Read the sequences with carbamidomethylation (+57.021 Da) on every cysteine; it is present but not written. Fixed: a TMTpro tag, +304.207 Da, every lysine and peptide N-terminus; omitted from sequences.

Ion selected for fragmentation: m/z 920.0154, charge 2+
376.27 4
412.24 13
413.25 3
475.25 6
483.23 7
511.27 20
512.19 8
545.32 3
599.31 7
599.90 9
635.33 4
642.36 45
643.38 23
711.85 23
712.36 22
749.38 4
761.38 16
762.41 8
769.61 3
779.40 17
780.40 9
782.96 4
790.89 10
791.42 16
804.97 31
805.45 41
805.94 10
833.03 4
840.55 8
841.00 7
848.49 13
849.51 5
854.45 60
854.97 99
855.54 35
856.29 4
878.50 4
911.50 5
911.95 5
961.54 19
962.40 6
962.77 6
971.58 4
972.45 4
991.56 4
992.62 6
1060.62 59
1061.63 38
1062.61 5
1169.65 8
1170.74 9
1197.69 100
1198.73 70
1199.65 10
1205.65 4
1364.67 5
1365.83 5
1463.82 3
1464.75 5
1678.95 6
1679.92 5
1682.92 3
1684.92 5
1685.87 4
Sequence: AVCGGVLVHPQWVL
Est. probability: 0.99
Modified residues: only the fixed ones
Cleavages seen: 12 of 13
Stretches of unproven order: none
Fragment ions:
376.27 4 b1
412.24 13 ?
413.25 3 ?
475.25 6 b2
483.23 7 ?
511.27 20 ?
512.19 8 ?
545.32 3 y4
599.31 7 b9++
599.90 9 ?
635.33 4 b3
642.36 45 y5
643.38 23 y5 M+1
711.85 23 b11++
712.36 22 ?
749.38 4 b5
761.38 16 y6-H2O
762.41 8 ?
769.61 3 ?
779.40 17 y6
780.40 9 y6 M+1
782.96 4 ?
790.89 10 ?
791.42 16 ?
804.97 31 b12++
805.45 41 ?
805.94 10 ?
833.03 4 ?
840.55 8 ?
841.00 7 ?
848.49 13 b6
849.51 5 b6 M+1
854.45 60 ?
854.97 99 b13++
855.54 35 ?
856.29 4 ?
878.50 4 y7
911.50 5 ?
911.95 5 ?
961.54 19 b7
962.40 6 b7 M+1
962.77 6 ?
971.58 4 ?
972.45 4 ?
991.56 4 y8
992.62 6 ?
1060.62 59 b8
1061.63 38 b8 M+1
1062.61 5 ?
1169.65 8 a9
1170.74 9 ?
1197.69 100 b9
1198.73 70 b9 M+1
1199.65 10 ?
1205.65 4 ?
1364.67 5 y12
1365.83 5 y12 M+1
1463.82 3 y13
1464.75 5 ?
1678.95 6 ?
1679.92 5 ?
1682.92 3 ?
1684.92 5 ?
1685.87 4 ?

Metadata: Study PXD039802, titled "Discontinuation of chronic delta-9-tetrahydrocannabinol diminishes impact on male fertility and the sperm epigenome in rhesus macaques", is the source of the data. Sample from Macaca mulatta. Experimental condition: run type: fraction series; material: seminal fluid; mixed conditions: pre-THC, moderate THC, heavy THC and post-discontinuation samples plus pooled reference. Proteolysis: trypsin. Data were collected on Orbitrap Fusion. Fragment masses are of low resolution, good to about 0.5 m/z.